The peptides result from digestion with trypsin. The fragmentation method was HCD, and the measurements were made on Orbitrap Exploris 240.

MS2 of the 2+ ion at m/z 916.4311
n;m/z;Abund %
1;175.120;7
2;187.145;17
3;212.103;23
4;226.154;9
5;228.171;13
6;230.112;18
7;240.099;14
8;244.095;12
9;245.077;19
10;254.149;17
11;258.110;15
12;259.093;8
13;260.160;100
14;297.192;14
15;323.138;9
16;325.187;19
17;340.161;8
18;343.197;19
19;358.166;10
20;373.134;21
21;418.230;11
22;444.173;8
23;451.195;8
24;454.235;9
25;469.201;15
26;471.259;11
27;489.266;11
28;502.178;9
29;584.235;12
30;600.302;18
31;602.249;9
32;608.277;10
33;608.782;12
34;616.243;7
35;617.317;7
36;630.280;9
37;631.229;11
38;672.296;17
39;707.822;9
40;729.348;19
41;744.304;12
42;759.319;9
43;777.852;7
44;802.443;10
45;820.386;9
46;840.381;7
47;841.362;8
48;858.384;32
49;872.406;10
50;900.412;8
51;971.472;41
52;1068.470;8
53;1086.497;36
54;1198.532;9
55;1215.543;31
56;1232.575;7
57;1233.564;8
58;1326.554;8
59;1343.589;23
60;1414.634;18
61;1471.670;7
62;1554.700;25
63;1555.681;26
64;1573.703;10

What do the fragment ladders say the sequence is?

Charge 2+ and m/z 916.4311 put the neutral mass of the precursor at 1830.848 Da.

In the y series, reading runs from the C-terminus and begins at water plus a proton (19.018):
y2 260.160: +241.142 = maybe L/I + Q; order not shown
y4 418.230: +158.070 = maybe A + S, or G + T; order not shown
y5 489.266: +71.036 = A
y6 617.317: +128.051 = Q
y 1232.575: +615.258 = unidentified residues
Between the last y ion and the whole peptide (MH+): 599.28 = unidentified residues

The b-ion series, read from the N-terminus, with a start of 1.007 (one proton):
b2 228.171: +227.164 = maybe K + V; order not shown
b3 343.197: +115.026 = D
b4 471.259: +128.062 = Q
b5 600.302: +129.043 = E
b6 729.348: +129.046 = E
b7 858.384: +129.036 = E
b8 971.472: +113.088 = L/I
b9 1086.497: +115.025 = D
b10 1215.543: +129.046 = E
b11 1343.589: +128.046 = Q
b12 1414.634: +71.045 = A
b13 1471.670: +57.036 = G
From the last b ion to the whole peptide (MH+ - H2O): 342.17 = maybe R + W; order not shown

Joining the ladders at b 1471.670 and y 260.160: 101.03 = T

Together the steps give <gap 227.164>DQEEELDEQAGT<gap 241.142>, with each open stretch written as its mass. L = Leu or Ile.

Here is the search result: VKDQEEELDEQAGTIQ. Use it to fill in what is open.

227.164 = VK (calculated 227.163)
241.142 = IQ (calculated 241.143)
Whole peptide: calculated 1830.848 Da, measured 1830.848.

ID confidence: high
Peak annotations: 212.103 -> internal AGT-18, 228.171 -> b2, 230.112 -> internal AGT, 240.099 -> internal QE-18, 244.095 -> internal DQ, 245.077 -> internal DE, 258.110 -> internal QE, 259.093 -> internal EE, 260.160 -> y2, 325.187 -> b3-18, 343.197 -> b3, 373.134 -> internal DQE, 418.230 -> y4, 444.173 -> internal DEQA, 454.235 -> b4-17, 471.259 -> b4, 489.266 -> y5, 502.178 -> internal DQEE, 600.302 -> b5, 608.277 -> b10^2, 608.782 -> b10^2 isotope, 617.317 -> y6, 672.296 -> b11^2, 707.822 -> b12^2, 729.348 -> b6, 777.852 -> b14-18^2, 840.381 -> b7-18, 841.362 -> b7-17, 858.384 -> b7, 971.472 -> b8, 1068.470 -> b9-18, 1086.497 -> b9, 1198.532 -> b10-17, 1215.543 -> b10, 1232.575 -> y11, 1326.554 -> b11-17, 1343.589 -> b11, 1414.634 -> b12, 1471.670 -> b13, 1554.700 -> b14-18, 1555.681 -> b14-17